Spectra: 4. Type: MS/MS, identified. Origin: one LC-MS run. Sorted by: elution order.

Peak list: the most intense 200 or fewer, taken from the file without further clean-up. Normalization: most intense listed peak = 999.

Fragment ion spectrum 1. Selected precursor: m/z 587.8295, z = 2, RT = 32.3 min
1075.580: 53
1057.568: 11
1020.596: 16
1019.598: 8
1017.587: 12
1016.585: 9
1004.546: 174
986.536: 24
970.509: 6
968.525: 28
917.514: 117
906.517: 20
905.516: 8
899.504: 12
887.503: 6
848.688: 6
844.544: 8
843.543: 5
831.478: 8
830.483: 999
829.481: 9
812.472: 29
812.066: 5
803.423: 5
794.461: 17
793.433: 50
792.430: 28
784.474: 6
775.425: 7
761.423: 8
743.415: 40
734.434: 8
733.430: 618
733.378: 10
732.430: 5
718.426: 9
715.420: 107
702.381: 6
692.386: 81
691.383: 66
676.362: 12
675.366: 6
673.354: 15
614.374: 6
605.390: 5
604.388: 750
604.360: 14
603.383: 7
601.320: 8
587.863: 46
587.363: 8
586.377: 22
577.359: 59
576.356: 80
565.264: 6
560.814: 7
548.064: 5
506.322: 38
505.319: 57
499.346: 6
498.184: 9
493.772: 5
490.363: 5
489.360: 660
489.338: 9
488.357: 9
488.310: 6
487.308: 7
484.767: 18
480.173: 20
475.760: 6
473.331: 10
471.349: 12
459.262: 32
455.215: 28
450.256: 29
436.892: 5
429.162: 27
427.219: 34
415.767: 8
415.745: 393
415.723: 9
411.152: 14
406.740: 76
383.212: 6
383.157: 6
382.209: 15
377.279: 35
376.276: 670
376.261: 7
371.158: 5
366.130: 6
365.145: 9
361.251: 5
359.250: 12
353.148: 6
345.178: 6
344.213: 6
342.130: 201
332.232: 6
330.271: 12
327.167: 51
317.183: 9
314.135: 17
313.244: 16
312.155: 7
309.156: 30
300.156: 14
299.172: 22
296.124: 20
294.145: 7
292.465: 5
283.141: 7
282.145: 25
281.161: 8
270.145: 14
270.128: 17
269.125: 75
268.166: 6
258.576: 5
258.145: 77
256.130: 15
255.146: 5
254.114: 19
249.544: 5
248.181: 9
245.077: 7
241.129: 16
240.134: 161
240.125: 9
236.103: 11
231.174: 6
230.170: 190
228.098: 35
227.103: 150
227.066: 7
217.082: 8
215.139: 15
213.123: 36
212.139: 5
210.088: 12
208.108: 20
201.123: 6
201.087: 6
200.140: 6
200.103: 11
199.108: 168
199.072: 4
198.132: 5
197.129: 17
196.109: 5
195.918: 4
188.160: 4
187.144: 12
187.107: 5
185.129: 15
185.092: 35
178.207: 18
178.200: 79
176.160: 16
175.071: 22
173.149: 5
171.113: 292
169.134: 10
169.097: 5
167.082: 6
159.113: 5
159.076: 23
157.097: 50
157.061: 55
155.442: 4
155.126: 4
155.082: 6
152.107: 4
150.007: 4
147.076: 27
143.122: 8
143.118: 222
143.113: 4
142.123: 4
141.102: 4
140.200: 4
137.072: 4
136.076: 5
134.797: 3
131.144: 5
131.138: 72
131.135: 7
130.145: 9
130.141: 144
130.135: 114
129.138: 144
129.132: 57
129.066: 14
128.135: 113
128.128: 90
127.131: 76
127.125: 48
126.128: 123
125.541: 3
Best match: VASSPEDLK(tmt) - confident, 99%
Modifications: a TMT 6/10/11-plex tag on K9 | Molecular formula: C48[13C]4H88N11[15N]O18 | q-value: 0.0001 | Residues the ladder does not order: none
Peak assignments:
| m/z | ion |
|---|---|
| 126.128 | tag reporter |
| 127.125 | tag reporter |
| 127.131 | tag reporter |
| 128.128 | tag reporter |
| 128.135 | tag reporter |
| 129.132 | tag reporter |
| 129.138 | tag reporter |
| 130.135 | tag reporter |
| 130.141 | tag reporter |
| 130.145 | tag reporter |
| 131.135 | tag reporter |
| 131.138 | tag reporter |
| 131.144 | tag reporter |
| 143.118 | a2 |
| 147.076 | internal-SS-28 |
| 157.061 | internal-SS-18 |
| 157.097 | internal-SP-28 |
| 159.076 | internal-AS |
| 167.082 | internal-SP-18 |
| 171.113 | b2 |
| 175.071 | internal-SS |
| 185.092 | internal-SP |
| 199.108 | internal-PE-28 |
| 217.082 | internal-ED-28 |
| 227.066 | internal-ED-18 |
| 227.103 | internal-PE |
| 230.170 | intact tag |
| 231.174 | intact tag isotope |
| 240.134 | b3-18 |
| 245.077 | internal-ED |
| 258.145 | b3 |
| 296.124 | internal-SPE-18 |
| 314.135 | internal-SPE |
| 317.183 | a4 |
| 327.167 | b4-18 |
| 342.130 | internal-PED |
| 345.178 | b4 |
| 359.250 | y1-17 |
| 376.276 | y1 |
| 377.279 | y1 isotope |
| 406.740 | y5-18^2 |
| 415.745 | y5^2 |
| 429.162 | internal-SPED |
| 450.256 | y6-18^2 |
| 455.215 | internal-PEDL |
| 459.262 | y6^2 |
| 471.349 | y2-18 |
| 489.360 | y2 |
| 490.363 | y2 isotope |
| 493.772 | y7-18^2 |
| 586.377 | y3-18 |
| 604.388 | y3 |
| 605.390 | y3 isotope |
| 715.420 | y4-18 |
| 733.430 | y4 |
| 734.434 | y4 isotope |
| 812.472 | y5-18 |
| 830.483 | y5 |
| 899.504 | y6-18 |
| 917.514 | y6 |
| 986.536 | y7-18 |
| 1004.546 | y7 |
| 1057.568 | y8-18 |
| 1075.580 | y8 |

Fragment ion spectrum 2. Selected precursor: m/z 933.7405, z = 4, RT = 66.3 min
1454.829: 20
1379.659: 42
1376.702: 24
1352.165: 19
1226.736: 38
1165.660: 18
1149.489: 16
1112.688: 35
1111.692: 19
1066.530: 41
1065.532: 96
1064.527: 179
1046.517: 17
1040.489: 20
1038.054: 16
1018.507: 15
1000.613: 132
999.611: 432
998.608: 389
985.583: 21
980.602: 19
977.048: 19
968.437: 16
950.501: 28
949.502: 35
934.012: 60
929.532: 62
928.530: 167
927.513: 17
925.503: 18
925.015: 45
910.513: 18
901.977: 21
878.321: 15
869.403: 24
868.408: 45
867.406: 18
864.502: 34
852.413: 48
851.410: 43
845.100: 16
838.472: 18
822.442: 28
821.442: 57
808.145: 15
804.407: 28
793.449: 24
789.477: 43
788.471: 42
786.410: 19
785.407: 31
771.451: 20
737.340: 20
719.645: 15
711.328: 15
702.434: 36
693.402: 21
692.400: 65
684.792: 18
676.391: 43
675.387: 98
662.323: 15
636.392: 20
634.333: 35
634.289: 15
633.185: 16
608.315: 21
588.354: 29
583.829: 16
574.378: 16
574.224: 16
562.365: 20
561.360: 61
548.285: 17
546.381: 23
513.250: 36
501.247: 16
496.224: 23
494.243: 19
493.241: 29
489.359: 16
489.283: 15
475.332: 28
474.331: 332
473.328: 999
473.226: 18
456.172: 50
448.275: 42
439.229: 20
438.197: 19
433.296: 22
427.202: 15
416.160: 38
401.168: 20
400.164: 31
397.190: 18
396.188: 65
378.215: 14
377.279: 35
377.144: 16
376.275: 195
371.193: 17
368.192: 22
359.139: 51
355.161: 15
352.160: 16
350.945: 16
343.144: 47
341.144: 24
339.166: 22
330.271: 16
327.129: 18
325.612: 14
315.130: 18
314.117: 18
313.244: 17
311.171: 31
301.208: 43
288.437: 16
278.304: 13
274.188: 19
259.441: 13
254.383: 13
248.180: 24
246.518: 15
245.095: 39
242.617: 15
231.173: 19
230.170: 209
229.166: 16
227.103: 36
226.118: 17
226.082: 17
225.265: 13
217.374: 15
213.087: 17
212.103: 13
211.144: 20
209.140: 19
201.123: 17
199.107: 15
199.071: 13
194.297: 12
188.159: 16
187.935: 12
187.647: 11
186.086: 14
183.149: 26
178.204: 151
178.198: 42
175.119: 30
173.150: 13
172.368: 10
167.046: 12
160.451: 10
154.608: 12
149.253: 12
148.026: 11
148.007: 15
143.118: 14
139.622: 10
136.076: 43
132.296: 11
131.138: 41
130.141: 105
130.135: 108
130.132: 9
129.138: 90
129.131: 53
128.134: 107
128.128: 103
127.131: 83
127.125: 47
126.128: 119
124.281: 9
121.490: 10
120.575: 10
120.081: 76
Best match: (tmt)-AFLMEQDPENDFLVTSHIHLHVPEGATPK(tmt) picked at isotope +1 - fairly confident, 90%
Modifications: a TMT 6/10/11-plex tag on the N-terminus and a TMT 6/10/11-plex tag on K29 | Molecular formula: C163[13C]8H262N40[15N]2O49S | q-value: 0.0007 | Residues the ladder does not order: P8-V22, P23-E24, G25-A26
Peak assignments:
| m/z | ion |
|---|---|
| 120.081 | F immonium |
| 126.128 | tag reporter |
| 127.125 | tag reporter |
| 127.131 | tag reporter |
| 128.128 | tag reporter |
| 128.134 | tag reporter |
| 129.131 | tag reporter |
| 129.138 | tag reporter |
| 130.132 | tag reporter |
| 130.135 | tag reporter |
| 130.141 | tag reporter |
| 131.138 | tag reporter |
| 230.170 | intact tag |
| 231.173 | intact tag isotope |
| 301.208 | b1 |
| 341.144 | internal-QDP |
| 355.161 | internal-PEGA |
| 376.275 | y1 |
| 377.144 | internal-NDF |
| 377.279 | y1 isotope |
| 439.229 | internal-TSHI |
| 448.275 | b2 |
| 456.172 | internal-DPEN |
| 473.328 | y2 |
| 474.331 | y2 isotope |
| 475.332 | y2 2nd isotope |
| 561.360 | b3 |
| 562.365 | b3 isotope |
| 574.378 | y3 |
| 692.400 | b4 |
| 693.402 | b4 isotope |
| 702.434 | y5 |
| 793.449 | a5 |
| 821.442 | b5 |
| 822.442 | b5 isotope |
| 910.513 | y7-18 |
| 928.530 | y7 |
| 929.532 | y7 isotope |
| 949.502 | b6 |
| 950.501 | b6 isotope |
| 1046.517 | b7-18 |
| 1064.527 | b7 |
| 1065.532 | b7 isotope |
| 1066.530 | b7 2nd isotope |

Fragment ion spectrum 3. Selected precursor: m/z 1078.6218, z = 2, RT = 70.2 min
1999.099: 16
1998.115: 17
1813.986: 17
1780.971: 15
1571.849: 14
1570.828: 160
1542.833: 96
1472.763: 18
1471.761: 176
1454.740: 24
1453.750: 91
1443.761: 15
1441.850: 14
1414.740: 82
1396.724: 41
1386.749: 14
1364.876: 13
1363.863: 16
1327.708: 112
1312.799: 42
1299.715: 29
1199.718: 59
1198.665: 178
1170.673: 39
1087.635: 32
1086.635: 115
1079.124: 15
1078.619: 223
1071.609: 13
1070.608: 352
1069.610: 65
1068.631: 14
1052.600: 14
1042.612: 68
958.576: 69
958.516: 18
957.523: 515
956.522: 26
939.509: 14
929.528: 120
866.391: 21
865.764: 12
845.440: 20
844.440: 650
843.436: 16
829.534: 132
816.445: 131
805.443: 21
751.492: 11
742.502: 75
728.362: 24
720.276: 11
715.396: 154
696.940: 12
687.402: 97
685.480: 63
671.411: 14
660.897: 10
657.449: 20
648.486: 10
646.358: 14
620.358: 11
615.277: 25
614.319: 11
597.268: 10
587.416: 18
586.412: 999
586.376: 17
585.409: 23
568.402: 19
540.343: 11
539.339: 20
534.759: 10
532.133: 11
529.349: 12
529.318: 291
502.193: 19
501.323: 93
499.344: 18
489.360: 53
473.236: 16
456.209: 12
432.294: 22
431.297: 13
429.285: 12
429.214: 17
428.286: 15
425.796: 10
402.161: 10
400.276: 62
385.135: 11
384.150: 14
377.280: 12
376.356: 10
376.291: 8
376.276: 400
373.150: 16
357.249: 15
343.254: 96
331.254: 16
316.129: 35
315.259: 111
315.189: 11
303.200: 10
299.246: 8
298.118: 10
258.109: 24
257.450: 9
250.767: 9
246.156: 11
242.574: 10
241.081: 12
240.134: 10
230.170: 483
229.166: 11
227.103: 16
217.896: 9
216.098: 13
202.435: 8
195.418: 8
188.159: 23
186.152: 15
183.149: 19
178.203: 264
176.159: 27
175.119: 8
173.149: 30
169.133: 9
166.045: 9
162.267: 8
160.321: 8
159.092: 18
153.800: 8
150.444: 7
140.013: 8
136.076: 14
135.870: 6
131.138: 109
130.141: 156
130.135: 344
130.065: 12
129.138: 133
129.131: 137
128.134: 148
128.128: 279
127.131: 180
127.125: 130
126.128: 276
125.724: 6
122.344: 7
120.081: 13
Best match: (tmt)-IGEWELIQESGVPLK(tmt) - confident, 99%
Modifications: a TMT 6/10/11-plex tag on the N-terminus and a TMT 6/10/11-plex tag on K15 | Molecular formula: C94[13C]8H164N20[15N]2O28 | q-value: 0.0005 | Residues the ladder does not order: none
Peak assignments:
| m/z | ion |
|---|---|
| 126.128 | tag reporter |
| 127.125 | tag reporter |
| 127.131 | tag reporter |
| 128.128 | tag reporter |
| 128.134 | tag reporter |
| 129.131 | tag reporter |
| 129.138 | tag reporter |
| 130.135 | tag reporter |
| 130.141 | tag reporter |
| 131.138 | tag reporter |
| 159.092 | W immonium |
| 230.170 | intact tag |
| 258.109 | internal-QE |
| 298.118 | internal-EW-18 |
| 315.259 | a1 |
| 316.129 | internal-EW |
| 343.254 | b1 |
| 373.150 | internal-GEW |
| 376.276 | y1 |
| 377.280 | y1 isotope |
| 400.276 | b2 |
| 402.161 | internal-QESG |
| 429.214 | internal-WEL |
| 489.360 | y2 |
| 501.323 | a3 |
| 502.193 | internal-GEWE |
| 529.318 | b3 |
| 568.402 | y3-18 |
| 586.412 | y3 |
| 587.416 | y3 isotope |
| 685.480 | y4 |
| 687.402 | a4 |
| 715.396 | b4 |
| 742.502 | y5 |
| 816.445 | a5 |
| 829.534 | y6 |
| 844.440 | b5 |
| 845.440 | b5 isotope |
| 929.528 | a6 |
| 939.509 | b6-18 |
| 957.523 | b6 |
| 958.576 | y7 |
| 1042.612 | a7 |
| 1052.600 | b7-18 |
| 1068.631 | y8-18 |
| 1069.610 | precursor-18^2 |
| 1070.608 | b7 |
| 1071.609 | b7 isotope |
| 1078.619 | precursor^2 |
| 1079.124 | precursor^2 isotope |
| 1086.635 | y8 |
| 1087.635 | y8 isotope |
| 1170.673 | a8 |
| 1198.665 | b8 |
| 1199.718 | y9 |
| 1299.715 | a9 |
| 1312.799 | y10 |
| 1327.708 | b9 |
| 1386.749 | a10 |
| 1396.724 | b10-18 |
| 1414.740 | b10 |
| 1441.850 | y11 |
| 1443.761 | a11 |
| 1453.750 | b11-18 |
| 1471.761 | b11 |
| 1472.763 | b11 isotope |
| 1542.833 | a12 |
| 1570.828 | b12 |
| 1780.971 | b14 |
| 1813.986 | y14 |

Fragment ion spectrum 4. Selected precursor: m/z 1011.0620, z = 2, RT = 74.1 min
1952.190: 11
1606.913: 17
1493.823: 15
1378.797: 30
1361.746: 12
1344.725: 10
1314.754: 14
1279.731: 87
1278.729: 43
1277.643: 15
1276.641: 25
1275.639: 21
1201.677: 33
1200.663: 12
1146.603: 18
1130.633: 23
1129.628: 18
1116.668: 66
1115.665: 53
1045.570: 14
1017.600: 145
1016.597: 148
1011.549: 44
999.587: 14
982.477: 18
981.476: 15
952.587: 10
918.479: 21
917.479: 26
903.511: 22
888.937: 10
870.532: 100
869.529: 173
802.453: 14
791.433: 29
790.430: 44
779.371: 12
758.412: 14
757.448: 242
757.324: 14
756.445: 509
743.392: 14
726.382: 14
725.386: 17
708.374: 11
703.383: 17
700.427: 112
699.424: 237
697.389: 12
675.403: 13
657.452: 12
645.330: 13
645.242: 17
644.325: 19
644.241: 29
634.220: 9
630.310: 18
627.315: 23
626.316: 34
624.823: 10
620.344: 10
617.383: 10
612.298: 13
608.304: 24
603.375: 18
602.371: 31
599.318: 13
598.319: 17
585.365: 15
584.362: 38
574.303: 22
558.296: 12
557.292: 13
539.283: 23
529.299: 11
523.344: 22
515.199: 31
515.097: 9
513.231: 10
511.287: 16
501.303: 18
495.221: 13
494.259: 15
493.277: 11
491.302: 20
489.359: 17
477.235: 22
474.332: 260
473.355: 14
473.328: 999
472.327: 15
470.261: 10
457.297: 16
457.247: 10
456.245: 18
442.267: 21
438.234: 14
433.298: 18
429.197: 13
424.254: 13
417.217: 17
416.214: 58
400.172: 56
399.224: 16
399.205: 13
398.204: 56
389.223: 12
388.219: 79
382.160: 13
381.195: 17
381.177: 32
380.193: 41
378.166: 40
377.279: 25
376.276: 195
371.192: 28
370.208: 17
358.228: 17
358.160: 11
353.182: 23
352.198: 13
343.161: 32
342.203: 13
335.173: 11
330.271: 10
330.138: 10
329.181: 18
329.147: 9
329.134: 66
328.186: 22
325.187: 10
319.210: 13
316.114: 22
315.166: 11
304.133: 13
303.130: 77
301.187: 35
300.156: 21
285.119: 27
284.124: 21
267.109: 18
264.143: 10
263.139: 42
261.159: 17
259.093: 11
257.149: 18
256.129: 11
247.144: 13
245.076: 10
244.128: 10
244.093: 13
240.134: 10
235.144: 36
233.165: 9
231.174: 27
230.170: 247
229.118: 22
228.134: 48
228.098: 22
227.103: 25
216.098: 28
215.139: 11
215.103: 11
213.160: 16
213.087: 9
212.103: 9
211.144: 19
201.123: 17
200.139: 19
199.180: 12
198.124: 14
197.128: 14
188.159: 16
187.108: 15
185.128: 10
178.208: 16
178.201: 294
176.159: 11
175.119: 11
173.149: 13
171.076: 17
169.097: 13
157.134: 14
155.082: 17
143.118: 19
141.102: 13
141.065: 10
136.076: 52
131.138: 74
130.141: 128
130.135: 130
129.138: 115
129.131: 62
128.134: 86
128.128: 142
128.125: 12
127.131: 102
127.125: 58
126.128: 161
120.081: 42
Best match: STGGILDVYVFLGPEPK(tmt) - confident, 99%
Modifications: a TMT 6/10/11-plex tag on K17 | Molecular formula: C92[13C]4H150N19[15N]O27 | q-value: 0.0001 | Residues the ladder does not order: S1-G4
Peak assignments:
| m/z | ion |
|---|---|
| 120.081 | F immonium |
| 126.128 | tag reporter |
| 127.125 | tag reporter |
| 127.131 | tag reporter |
| 128.125 | tag reporter |
| 128.128 | tag reporter |
| 128.134 | tag reporter |
| 129.131 | tag reporter |
| 129.138 | tag reporter |
| 130.135 | tag reporter |
| 130.141 | tag reporter |
| 131.138 | tag reporter |
| 136.076 | Y immonium |
| 155.082 | internal-GP |
| 171.076 | b2-18 |
| 187.108 | internal-DV-28 |
| 201.123 | internal-LD-28 |
| 215.103 | internal-DV |
| 216.098 | internal-TGG |
| 227.103 | internal-PE |
| 228.098 | b3-18 |
| 228.134 | internal-GGI |
| 229.118 | internal-LD |
| 230.170 | intact tag |
| 231.174 | intact tag isotope |
| 233.165 | internal-FL-28 |
| 235.144 | internal-VY-28 |
| 247.144 | internal-VF |
| 261.159 | internal-FL |
| 263.139 | internal-VY |
| 264.143 | internal-VY isotope |
| 284.124 | internal-GPE |
| 285.119 | b4-18 |
| 303.130 | b4 |
| 304.133 | b4 isotope |
| 328.186 | internal-LDV |
| 329.181 | internal-TGGI |
| 342.203 | internal-ILD |
| 376.276 | y1 |
| 377.279 | y1 isotope |
| 378.166 | internal-DVY |
| 381.177 | internal-GPEP |
| 388.219 | a5 |
| 389.223 | a5 isotope |
| 398.204 | b5-18 |
| 399.205 | b5-18 isotope |
| 399.224 | internal-GILD |
| 416.214 | b5 |
| 417.217 | b5 isotope |
| 473.328 | y2 |
| 474.332 | y2 isotope |
| 477.235 | internal-DVYV |
| 501.303 | a6 |
| 511.287 | b6-18 |
| 529.299 | b6 |
| 584.362 | y3-18 |
| 585.365 | y3-18 isotope |
| 602.371 | y3 |
| 603.375 | y3 isotope |
| 626.316 | b7-18 |
| 627.315 | b7-18 isotope |
| 644.325 | b7 |
| 645.330 | b7 isotope |
| 699.424 | y4 |
| 700.427 | y4 isotope |
| 725.386 | b8-18 |
| 743.392 | b8 |
| 756.445 | y5 |
| 757.448 | y5 isotope |
| 869.529 | y6 |
| 870.532 | y6 isotope |
| 1016.597 | y7 |
| 1017.600 | y7 isotope |
| 1115.665 | y8 |
| 1116.668 | y8 isotope |
| 1278.729 | y9 |

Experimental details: The sample was sourced from Mus musculus. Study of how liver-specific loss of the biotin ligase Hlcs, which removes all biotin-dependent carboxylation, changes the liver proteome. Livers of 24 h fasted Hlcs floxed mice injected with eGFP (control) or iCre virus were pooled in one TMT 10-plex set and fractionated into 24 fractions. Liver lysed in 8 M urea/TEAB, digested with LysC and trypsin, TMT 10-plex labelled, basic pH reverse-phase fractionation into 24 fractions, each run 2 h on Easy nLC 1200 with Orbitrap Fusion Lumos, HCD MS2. The sample: run type: fraction series; material: liver; genotype: Hlcs floxed; time: 24 h fasted; tmt mix: eGFP-injected control and iCre-injected Hlcs liver knockout; fraction: 6. Digestion enzyme: trypsin. Instrument = Orbitrap Fusion Lumos; fragmentation = HCD.